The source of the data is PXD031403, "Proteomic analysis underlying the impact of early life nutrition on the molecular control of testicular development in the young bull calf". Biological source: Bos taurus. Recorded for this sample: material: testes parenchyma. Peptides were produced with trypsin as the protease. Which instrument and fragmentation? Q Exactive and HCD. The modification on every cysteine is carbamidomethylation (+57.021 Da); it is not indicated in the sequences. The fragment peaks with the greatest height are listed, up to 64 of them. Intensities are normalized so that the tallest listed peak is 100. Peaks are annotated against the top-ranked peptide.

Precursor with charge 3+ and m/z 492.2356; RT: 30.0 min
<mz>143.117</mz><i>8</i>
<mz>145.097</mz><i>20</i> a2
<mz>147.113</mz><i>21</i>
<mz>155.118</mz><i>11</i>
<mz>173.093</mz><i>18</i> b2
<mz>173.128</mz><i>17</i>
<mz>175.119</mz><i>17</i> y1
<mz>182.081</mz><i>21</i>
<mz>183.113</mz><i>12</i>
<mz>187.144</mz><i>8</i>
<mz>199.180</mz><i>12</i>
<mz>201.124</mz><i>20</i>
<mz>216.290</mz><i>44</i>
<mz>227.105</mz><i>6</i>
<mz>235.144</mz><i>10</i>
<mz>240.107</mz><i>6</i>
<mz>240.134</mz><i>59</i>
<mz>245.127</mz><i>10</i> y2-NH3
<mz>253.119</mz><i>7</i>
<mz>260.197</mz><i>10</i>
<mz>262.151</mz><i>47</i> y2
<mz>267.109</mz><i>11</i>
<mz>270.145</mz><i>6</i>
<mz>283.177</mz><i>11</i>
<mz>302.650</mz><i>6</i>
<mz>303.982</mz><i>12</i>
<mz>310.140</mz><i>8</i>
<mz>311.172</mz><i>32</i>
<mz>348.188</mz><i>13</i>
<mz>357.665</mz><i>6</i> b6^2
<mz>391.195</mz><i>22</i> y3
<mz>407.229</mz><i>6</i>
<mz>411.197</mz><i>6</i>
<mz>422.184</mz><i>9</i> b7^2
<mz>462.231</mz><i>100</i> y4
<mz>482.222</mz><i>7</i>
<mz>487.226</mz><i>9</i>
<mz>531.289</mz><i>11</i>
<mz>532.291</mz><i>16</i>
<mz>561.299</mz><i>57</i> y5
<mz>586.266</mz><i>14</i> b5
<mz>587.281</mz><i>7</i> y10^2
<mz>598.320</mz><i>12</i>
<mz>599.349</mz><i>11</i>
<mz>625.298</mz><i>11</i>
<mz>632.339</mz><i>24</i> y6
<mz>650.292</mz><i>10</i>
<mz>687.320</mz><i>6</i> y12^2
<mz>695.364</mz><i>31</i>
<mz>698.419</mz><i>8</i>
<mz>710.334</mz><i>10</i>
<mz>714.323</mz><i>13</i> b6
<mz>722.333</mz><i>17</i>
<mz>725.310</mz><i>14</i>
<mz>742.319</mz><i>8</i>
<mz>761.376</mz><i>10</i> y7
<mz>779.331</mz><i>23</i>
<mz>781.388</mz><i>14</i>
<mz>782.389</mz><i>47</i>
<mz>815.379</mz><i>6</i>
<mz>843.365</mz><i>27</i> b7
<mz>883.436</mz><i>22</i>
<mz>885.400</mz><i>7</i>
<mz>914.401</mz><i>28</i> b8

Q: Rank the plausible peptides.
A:
- TAEHFQEAVAESR [99%]

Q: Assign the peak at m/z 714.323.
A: What appears at m/z 714.323 is b6, namely the first 6 residues (TAEHFQ), charge 1+.

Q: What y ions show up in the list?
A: y1, y2, y3, y4, y5, y6, y7, y10 and y12.

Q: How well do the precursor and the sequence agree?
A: With a calculated m/z of 492.2355, the error comes to +0.1 ppm.